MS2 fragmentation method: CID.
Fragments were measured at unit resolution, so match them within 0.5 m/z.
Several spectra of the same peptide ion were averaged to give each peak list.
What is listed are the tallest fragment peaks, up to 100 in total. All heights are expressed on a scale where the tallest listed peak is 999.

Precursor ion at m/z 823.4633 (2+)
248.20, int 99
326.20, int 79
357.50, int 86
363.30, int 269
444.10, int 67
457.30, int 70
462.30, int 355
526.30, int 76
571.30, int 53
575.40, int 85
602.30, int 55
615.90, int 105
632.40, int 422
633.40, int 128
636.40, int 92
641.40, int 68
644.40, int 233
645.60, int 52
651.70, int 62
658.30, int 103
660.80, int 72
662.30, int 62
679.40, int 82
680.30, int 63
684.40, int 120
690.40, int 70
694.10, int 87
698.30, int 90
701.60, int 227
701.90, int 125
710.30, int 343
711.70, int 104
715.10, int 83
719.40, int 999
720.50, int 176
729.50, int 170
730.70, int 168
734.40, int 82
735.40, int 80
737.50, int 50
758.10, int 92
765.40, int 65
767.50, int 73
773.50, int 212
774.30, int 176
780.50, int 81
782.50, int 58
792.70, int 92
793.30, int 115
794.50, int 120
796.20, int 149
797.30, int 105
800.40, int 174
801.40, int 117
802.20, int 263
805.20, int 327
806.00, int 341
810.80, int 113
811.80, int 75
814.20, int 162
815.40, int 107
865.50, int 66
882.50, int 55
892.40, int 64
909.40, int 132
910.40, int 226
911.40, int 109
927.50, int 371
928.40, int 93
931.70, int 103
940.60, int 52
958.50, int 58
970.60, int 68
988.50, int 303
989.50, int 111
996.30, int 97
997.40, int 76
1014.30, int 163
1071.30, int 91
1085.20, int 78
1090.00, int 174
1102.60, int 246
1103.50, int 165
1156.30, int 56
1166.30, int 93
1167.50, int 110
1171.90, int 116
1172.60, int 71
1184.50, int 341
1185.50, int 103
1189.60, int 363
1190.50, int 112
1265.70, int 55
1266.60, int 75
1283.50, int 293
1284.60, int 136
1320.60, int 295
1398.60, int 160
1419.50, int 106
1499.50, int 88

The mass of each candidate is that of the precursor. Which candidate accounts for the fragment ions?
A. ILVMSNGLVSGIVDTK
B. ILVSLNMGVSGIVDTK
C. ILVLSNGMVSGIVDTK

A
In terms of matched b and y ions, the counts are 25 for A, 19 for B and 19 for C.

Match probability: 0.99
Assignments: 248.20: y2 | 363.30: y3 | 462.30: y4 | 575.40: y5 | 632.40: y6 | 719.40: y7 | 931.70: y9 | 988.50: y10 | 1102.60: y11 | 1189.60: y12 | 1320.60: y13 | 660.80: y13^2 | 1419.50: y14 | 710.30: y14^2 | 326.20: b3 | 457.30: b4 | 658.30: b6 | 927.50: b9 | 1184.50: b12 | 1398.60: b14 | 444.10: y4-H2O | 970.60: y10-H2O | 1172.60: y12-NH3 | 526.30: b5-H2O | 641.40: b6-NH3 | 698.30: b7-NH3 | 909.40: b9-H2O | 910.40: b9-NH3 | 1265.70: b13-H2O | 1266.60: b13-NH3 | 800.40: y8-H2O or a8 | 633.40: y6+i | 720.50: y7+i | 911.40: b9-NH3+i | 928.40: b9+i | 989.50: y10+i | 1103.50: y11+i | 1185.50: b12+i | 1190.50: y12+i